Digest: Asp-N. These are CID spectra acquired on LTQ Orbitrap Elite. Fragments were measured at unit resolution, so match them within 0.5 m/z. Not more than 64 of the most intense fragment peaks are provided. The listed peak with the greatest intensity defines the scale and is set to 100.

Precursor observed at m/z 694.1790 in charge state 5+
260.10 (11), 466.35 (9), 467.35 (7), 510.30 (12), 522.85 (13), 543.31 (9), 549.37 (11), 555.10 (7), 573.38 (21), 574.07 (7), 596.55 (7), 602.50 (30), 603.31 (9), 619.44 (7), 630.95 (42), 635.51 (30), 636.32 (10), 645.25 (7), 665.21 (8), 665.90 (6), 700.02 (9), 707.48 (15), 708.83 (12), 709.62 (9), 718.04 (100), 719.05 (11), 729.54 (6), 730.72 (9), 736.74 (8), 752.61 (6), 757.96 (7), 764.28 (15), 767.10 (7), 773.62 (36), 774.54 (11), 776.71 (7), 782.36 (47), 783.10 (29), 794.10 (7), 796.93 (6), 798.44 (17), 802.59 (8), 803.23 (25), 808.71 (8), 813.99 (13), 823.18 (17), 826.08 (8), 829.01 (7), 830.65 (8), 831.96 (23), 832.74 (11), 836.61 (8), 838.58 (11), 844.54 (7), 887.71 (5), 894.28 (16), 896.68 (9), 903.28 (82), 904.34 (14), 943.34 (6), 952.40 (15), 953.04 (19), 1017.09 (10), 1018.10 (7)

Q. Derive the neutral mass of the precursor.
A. The neutral mass is 3465.859 Da, from (m/z − 1.00728) × 5.

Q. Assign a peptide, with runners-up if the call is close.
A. {"MQIFVKTLTGKTITLEVESSDTIDNVKSKIQ": "99%"}

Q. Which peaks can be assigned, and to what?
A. y(13)^2 718.04 | b(16)^2 903.28 | y(14)^2 or b(14)^2 782.36 | y(11)^2 630.95 | b(16)^3 602.50 | b(17)^3 635.51 | y(15)^2 831.96 | y(10)^2 573.38 | y(17)^2 or b(17)^2 953.04 | y(7)-H2O 798.44 | y(9)^2 or b(9)-H2O^2 522.85 | b(15)^2 838.58 | y(2) or b(2) 260.10 | b(18)^2 1017.09 | y(8)^2 466.35 | y(16)^2 896.68 | b(20)^3 736.74 | y(15)^3 555.10 | b(5) 619.44 | b(6)-H2O 729.54

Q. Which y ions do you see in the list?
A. y8, y10, y11, y13, y15 and y16.

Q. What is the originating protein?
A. Ubiquitin-ribosomal protein eL40A fusion protein (ubi1, P0CH06), residues 1 to 31; number of other genes with the same peptide: 3.